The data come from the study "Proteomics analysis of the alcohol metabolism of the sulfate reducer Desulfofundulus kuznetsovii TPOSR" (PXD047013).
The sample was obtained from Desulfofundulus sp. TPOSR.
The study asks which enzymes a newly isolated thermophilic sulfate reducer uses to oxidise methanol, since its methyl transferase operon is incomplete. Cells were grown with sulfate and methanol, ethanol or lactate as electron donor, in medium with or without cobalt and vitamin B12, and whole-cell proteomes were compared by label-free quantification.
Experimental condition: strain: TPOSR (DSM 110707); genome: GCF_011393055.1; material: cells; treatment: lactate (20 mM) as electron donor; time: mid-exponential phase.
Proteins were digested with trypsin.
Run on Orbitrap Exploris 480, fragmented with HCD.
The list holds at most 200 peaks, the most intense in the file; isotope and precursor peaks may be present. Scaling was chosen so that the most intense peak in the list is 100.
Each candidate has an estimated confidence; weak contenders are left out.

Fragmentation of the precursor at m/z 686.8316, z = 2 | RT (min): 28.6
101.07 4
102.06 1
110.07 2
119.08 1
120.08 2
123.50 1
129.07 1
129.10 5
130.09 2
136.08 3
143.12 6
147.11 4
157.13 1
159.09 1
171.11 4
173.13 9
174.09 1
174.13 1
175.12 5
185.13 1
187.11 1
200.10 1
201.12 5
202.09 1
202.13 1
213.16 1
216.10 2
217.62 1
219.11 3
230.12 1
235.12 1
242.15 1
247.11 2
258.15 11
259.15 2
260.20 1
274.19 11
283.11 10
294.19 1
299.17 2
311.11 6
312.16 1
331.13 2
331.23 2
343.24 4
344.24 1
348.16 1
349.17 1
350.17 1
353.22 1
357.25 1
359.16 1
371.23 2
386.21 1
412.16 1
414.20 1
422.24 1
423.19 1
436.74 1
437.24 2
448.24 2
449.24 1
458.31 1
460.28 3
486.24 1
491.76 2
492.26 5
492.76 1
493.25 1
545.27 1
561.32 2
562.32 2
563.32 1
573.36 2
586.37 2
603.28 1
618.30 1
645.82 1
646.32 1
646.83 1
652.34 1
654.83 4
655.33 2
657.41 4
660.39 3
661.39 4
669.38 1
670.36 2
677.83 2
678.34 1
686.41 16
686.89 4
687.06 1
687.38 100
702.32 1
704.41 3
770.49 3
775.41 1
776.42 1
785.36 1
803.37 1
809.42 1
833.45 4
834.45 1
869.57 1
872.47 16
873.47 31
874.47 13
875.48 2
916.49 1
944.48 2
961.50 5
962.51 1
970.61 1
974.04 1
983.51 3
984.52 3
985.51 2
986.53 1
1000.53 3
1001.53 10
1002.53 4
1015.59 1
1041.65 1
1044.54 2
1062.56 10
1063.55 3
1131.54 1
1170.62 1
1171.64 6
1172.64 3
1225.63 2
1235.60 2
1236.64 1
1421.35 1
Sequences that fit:
- M[Oxidation]YTQEMLEAIK	0.99
Mods: oxidation on M1 | Precursor mass error: +5.3 ppm | Intensity explained: 18% | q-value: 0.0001 | From protein: Succinate dehydrogenase / fumarate reductase flavoprotein subunit (SAMN02745219_03089, A0A1M6L904) | Location: 1-11 | Order taken from the database: M1-Y2, E5-M6
Identified fragments:
  101.07 immonium Q
  102.06 immonium E
  129.10 y(1)-H2O
  130.09 y(1)-NH3
  136.08 immonium Y
  147.11 y(1)
  247.11 b(2)-CH4SO
  260.20 y(2)
  283.11 a(2)
  311.11 b(2)
  331.23 y(3)
  348.16 b(3)-CH4SO
  359.16 internal-TQE
  412.16 b(3)
  460.28 y(4)
  573.36 y(5)
  654.83 p-CH4SO^2
  655.33 p-CH4SO^2 iso1
  677.83 p-H2O^2
  678.34 p-H2O^2 iso1
  833.45 y(7)
  834.45 y(7) iso1
  944.48 y(8)-NH3
  961.50 y(8)
  962.51 y(8) iso1
  1044.54 y(9)-H2O
  1062.56 y(9)